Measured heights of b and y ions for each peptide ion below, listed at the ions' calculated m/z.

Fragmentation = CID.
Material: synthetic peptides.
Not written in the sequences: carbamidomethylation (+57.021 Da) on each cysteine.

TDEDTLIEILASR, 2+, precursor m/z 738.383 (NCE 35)
1301.6471	5 (b12),
1259.6842	11 (y11),
1214.6151	27 (b11),
1143.5780	49 (b10),
1130.6416	14 (y10),
1030.4939	38 (b9),
1015.6146	17 (y9),
917.4099	28 (b8),
914.5670	36 (y8),
801.4828	96 (y7),
788.3672	42 (b7),
688.3988	100 (y6),
687.8592	11 (y12^2),
675.2832	60 (b6),
630.3457	8 (y11^2),
565.8244	1 (y10^2),
562.1991	16 (b5),
559.3562	39 (y5),
508.3109	2 (y9^2),
461.1514	13 (b4),
446.2722	52 (y4),
346.1245	5 (b3),
344.7030	1 (y6^2),
333.1881	44 (y3),
262.1510	13 (y2),
217.0819	3 (b2)

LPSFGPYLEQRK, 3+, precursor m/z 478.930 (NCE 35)
661.3486	77 (y11^2),
644.8379	2 (b11^2),
612.8222	100 (y10^2),
569.3062	9 (y9^2),
560.3151	2 (y4),
495.7720	14 (y8^2),
467.2613	5 (y7^2),
445.2445	4 (b4),
431.2725	2 (y3),
211.1441	9 (b2)

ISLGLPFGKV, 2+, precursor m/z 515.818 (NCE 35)
917.5455	4 (y9),
913.5505	3 (b9),
830.5134	12 (y8),
785.4556	1 (b8),
728.4341	1 (b7),
717.4294	9 (y7),
660.4079	3 (y6),
547.3239	21 (y5),
484.3130	100 (b5),
459.2764	5 (y9^2),
457.2789	20 (b9^2),
450.2711	9 (y4),
415.7604	7 (y8^2),
371.2289	5 (b4),
314.2074	2 (b3),
303.2027	2 (y3),
201.1234	3 (b2)

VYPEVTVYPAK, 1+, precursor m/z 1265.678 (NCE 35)
1166.6093	5 (y10),
1119.5721	5 (b10),
1048.5350	4 (b9),
1003.5459	100 (y9),
951.4822	51 (b8),
906.4931	8 (y8),
788.4189	40 (b7),
777.4505	25 (y7),
689.3505	52 (b6),
678.3821	27 (y6),
588.3028	12 (b5),
577.3344	14 (y5),
489.2344	18 (b4),
478.2660	70 (y4)

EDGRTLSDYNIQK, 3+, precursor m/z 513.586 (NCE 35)
867.4207	35 (y7),
780.3887	17 (y6),
705.3546	2 (y12^2),
696.8231	2 (b12^2),
672.3311	1 (b6),
665.3617	14 (y5),
647.8411	11 (y11^2),
632.7938	2 (b11^2),
576.2518	2 (b10^2),
541.2798	26 (y9^2),
502.2984	100 (y4),
490.7560	2 (y8^2),
434.2140	20 (y7^2),
390.6980	8 (y6^2),
388.2554	4 (y3),
333.1845	5 (y5^2),
275.1714	3 (y2),
147.1128	1 (y1)

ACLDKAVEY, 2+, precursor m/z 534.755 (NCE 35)
887.4291	100 (b8),
837.4352	49 (y7),
758.3865	87 (b7),
724.3512	24 (y6),
659.3181	7 (b6),
609.3243	4 (y5),
588.2810	3 (b5),
499.2366	5 (y8^2),
481.2293	2 (y4),
460.1860	5 (b4),
444.2182	32 (b8^2),
410.1922	3 (y3),
379.6969	3 (b7^2),
345.1591	8 (b3),
311.1237	18 (y2),
232.0750	18 (b2),
182.0812	37 (y1)

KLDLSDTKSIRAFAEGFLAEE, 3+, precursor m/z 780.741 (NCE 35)
1106.5602	16 (y20^2),
1097.0812	43 (b20^2),
1083.4993	2 (y10),
1050.0182	8 (y19^2),
1032.5598	100 (b19^2),
997.0413	80 (b18^2),
992.5048	6 (y18^2),
988.5309	5 (b9),
940.4993	39 (b17^2),
935.9627	2 (y17^2),
901.4989	2 (b8),
892.4467	1 (y16^2),
866.9650	4 (b16^2),
865.3938	2 (y8),
838.4543	15 (b15^2),
834.9332	17 (y15^2),
794.3567	1 (y7),
773.4039	2 (b7),
738.4145	7 (b13^2),
720.3619	1 (y13^2),
672.3563	11 (b6),
665.3141	18 (y6),
629.3617	3 (b11^2),
461.2242	3 (y4),
357.2133	1 (b3),
348.1401	4 (y3),
277.1030	3 (y2)

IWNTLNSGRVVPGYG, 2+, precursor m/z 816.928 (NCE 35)
1333.6859	3 (y13),
1240.6797	100 (b11),
1219.6429	2 (y12),
1141.6113	3 (b10),
1118.5953	3 (y11),
1042.5428	3 (b9),
1005.5112	10 (y10),
891.4683	7 (y9),
829.4203	1 (b7),
804.4363	4 (y8),
779.4122	45 (b14^2),
760.3862	7 (y14^2),
747.4148	3 (y7),
742.3882	14 (b6),
697.8806	11 (b13^2),
669.3699	5 (b12^2),
667.3466	3 (y13^2),
628.3453	6 (b5),
620.8435	2 (b11^2),
610.3251	3 (y12^2),
591.3137	2 (y6),
571.3093	2 (b10^2),
515.2612	2 (b4),
492.2453	3 (y5),
414.2136	1 (b3),
393.1768	56 (y4),
374.2110	1 (y7^2),
296.1241	2 (y3),
239.1026	2 (y2)